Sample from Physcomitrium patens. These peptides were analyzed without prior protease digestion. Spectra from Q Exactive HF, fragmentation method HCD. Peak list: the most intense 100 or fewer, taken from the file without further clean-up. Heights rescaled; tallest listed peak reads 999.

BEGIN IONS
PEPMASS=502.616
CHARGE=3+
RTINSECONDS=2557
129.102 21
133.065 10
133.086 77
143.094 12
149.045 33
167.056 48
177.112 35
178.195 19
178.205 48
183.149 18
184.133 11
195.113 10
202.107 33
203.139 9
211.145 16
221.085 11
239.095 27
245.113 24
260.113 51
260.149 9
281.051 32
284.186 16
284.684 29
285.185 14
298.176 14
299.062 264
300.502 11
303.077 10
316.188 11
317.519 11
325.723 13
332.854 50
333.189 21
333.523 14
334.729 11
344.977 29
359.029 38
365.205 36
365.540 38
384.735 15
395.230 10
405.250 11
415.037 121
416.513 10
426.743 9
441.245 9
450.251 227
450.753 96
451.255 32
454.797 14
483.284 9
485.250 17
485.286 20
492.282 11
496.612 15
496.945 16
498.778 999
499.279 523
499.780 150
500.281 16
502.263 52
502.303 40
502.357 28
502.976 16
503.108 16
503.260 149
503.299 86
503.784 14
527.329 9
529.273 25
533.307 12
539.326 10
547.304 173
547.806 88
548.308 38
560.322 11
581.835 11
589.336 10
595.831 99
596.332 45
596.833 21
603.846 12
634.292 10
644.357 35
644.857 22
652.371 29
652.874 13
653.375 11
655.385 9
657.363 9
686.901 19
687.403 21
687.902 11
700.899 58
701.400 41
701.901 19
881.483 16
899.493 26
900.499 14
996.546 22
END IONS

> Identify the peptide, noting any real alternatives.
  DARSVKLEPPPPLS: confident, 99%

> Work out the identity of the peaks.
- y3 +PLS, 316.188
- b5, 529.273
- b6 +K, 657.363
- b8 +LE, 899.493
- b8^2+, 450.251
- b9 +P, 996.546
- b9^2+, 498.778
- b10^2+ +P, 547.304
- b11^2+ +P, 595.831
- b12^2+ +P, 644.357
- b13^2+ +L, 700.899
- y3-H2O, 298.176
- y4-H2O, 395.230
- y5-H2O, 492.282
- y6-H2O, 589.336
- y13-H2O^2+, 686.901
- b8-H2O, 881.483
- b8-H2O^2+, 441.245
- precursor-H2O^3+, 496.612
- precursor-NH3^3+, 496.945
- internal PL-CO, 183.149
- internal PP, 195.113
- internal PL, 211.145
- internal PPPL, 405.250
- internal PPPPL, 502.303
- b8^2+ M+1, 450.753
- b8^2+ M+2, 451.255
- b9^2+ M+1, 499.279
- b9^2+ M+2, 499.780
- b9^2+ M+3, 500.281
- b10^2+ M+1, 547.806
- b10^2+ M+2, 548.308
- b11^2+ M+1, 596.332
- b11^2+ M+2, 596.833
- b12^2+ M+1, 644.857
- y13-H2O^2+ M+1, 687.403
- y13-H2O^2+ M+2, 687.902
- b13^2+ M+1, 701.400
- b13^2+ M+2, 701.901
- b8 M+1, 900.499